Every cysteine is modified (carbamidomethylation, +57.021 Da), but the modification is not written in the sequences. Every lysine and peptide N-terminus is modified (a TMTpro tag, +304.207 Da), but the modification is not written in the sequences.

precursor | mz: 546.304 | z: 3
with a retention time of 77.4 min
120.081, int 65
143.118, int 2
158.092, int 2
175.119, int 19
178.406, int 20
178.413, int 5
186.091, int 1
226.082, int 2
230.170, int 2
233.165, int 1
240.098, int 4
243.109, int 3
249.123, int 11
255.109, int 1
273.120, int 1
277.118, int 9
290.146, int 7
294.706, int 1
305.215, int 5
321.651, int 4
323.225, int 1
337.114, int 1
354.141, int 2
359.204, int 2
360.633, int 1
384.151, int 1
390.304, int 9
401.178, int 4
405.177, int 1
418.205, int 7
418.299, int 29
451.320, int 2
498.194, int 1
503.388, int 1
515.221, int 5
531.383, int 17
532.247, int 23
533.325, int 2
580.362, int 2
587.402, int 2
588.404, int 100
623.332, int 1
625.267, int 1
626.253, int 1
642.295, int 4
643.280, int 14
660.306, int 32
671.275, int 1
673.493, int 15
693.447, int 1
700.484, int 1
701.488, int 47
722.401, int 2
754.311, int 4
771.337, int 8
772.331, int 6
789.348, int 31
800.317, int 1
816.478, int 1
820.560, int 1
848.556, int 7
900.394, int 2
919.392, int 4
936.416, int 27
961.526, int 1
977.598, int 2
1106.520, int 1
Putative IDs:
  LLGIFEQNQDR | 99%
Molecular formula: C66[13C]7H118N18[15N]2O22
Theoretical neutral mass: 1635.8905 Da
Bond coverage: 10 of 10
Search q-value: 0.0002
Marked peaks:
- y1, 175.119
- y2, 290.146
- y3, 418.205
- y4, 532.247
- y5, 660.306
- y6, 789.348
- y7, 936.416
- y9, 1106.520
- b1, 418.299
- b2, 531.383
- b3, 588.404
- b4, 701.488
- b5, 848.556
- b6, 977.598
- y1-NH3, 158.092
- y2-NH3, 273.120
- y3-NH3, 401.178
- y4-NH3, 515.221
- y5-H2O, 642.295
- y5-NH3, 643.280
- y5-H2O++, 321.651
- y6-H2O, 771.337
- y7-NH3, 919.392
- a1, 390.304
- a2, 503.388
- a4, 673.493
- a5, 820.560
- internal-QN, 243.109
- internal-FE-CO, 249.123
- internal-FE, 277.118
- internal-FEQ, 405.177
- Imm-F, 120.081
- intact tag, 305.215

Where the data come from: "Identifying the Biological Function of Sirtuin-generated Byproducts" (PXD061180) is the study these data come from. Sample species: Homo sapiens. Experimental condition: strain: HCT116; material: cell lysate; extract: soluble fraction after 48-58 °C heat gradient; multiplexed treatments: water control, O-acetyl-ADP-ribose, ADP-ribose, nicotinamide, NAD, AMP (1 mM each). The proteins were cleaved with trypsin. Peptides were fragmented with HCD and the spectra were recorded on Orbitrap Fusion Lumos.